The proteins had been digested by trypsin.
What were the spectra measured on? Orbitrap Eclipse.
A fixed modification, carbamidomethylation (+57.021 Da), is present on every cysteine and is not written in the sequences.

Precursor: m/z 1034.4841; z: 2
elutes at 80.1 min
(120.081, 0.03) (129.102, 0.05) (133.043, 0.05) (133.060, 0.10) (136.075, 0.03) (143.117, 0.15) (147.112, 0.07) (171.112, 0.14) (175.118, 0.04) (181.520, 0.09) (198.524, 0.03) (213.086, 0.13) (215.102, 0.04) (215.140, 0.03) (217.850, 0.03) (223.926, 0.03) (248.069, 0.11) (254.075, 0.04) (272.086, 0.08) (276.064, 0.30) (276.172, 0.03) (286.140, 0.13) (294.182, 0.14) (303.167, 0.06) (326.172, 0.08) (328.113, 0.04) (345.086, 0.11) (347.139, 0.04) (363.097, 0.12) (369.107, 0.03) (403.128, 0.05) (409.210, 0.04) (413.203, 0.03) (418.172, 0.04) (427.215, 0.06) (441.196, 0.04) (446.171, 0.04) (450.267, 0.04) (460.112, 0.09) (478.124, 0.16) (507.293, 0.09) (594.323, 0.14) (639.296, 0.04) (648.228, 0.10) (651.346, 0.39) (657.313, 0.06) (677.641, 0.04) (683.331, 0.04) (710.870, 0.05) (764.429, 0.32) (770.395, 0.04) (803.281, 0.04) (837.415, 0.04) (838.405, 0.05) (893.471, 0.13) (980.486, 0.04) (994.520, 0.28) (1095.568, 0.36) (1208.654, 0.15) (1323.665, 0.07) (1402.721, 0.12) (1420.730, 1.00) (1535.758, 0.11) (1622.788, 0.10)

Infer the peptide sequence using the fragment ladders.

Precursor record: m/z 1034.4841 | charge 2+ | neutral mass 2066.954 Da.

The y series goes from the C-terminus, and its starting value is water plus a proton (19.018):
y1 147.112: +128.094 = K
y2 294.182: +147.070 = F
y? 450.267: +156.085 = a gap that could be R, or G + V
y? 507.293: +57.026 = G
y? 594.323: +87.030 = S
y? 651.346: +57.023 = G
y? 764.429: +113.083 = L/I
y? 893.471: +129.042 = E
y? 994.520: +101.049 = T
y? 1095.568: +101.048 = T
y? 1208.654: +113.086 = L/I
y? 1420.730: +212.076 = a gap that could be D + P
y? 1535.758: +115.028 = D
y? 1622.788: +87.030 = S
From the final y ion to the full peptide (MH+): 445.17 = an unread stretch

b ladder (N-terminus first), start = proton (1.007):
b2 171.112: +170.105 = a gap that could be A + V, or G + L/I
b3 286.140: +115.028 = D
b4 446.171: +160.031 = C(+57.02)
b6 648.228: +202.057 = a gap that could be D + S

The steps fix <170.105>DCSD<212.076>LTTELGSG<156.085>FK, where a mass stands for residues that they leave open. Read L as L or I.

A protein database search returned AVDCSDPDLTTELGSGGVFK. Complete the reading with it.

- AV: calculated 170.106, observed 170.105
- PD: calculated 212.080, observed 212.076
- GV: calculated 156.090, observed 156.085
Whole peptide: calculated 2066.947 Da, measured 2066.954.

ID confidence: 99%
Fragment assignments: {"y1": 147.112, "y2": 294.182, "y4": 450.267, "y5": 507.293, "y6": 594.323, "y7": 651.346, "y8": 764.429, "y9": 893.471, "y10": 994.520, "y11": 1095.568, "y12": 1208.654, "y14": 1420.730, "y14 2+": 710.870, "y15": 1535.758, "y16": 1622.788, "b2": 171.112, "b3": 286.140, "b4": 446.171, "b6": 648.228, "y1-H2O": 129.102, "y2-H2O": 276.172, "y14-H2O": 1402.721, "a2": 143.117, "a4": 418.172, "internal DP": 213.086, "internal VD": 215.102, "internal LT": 215.140, "internal CS": 248.069, "internal DC": 276.064, "internal PDL": 326.172, "internal DPD": 328.113, "internal DCS-H2O": 345.086, "internal DCS": 363.097, "internal PDLT": 427.215, "internal DPDL": 441.196, "internal DCSD": 478.124, "internal PDLTTE": 657.313, "immonium F": 120.081, "immonium C(cam)": 133.043}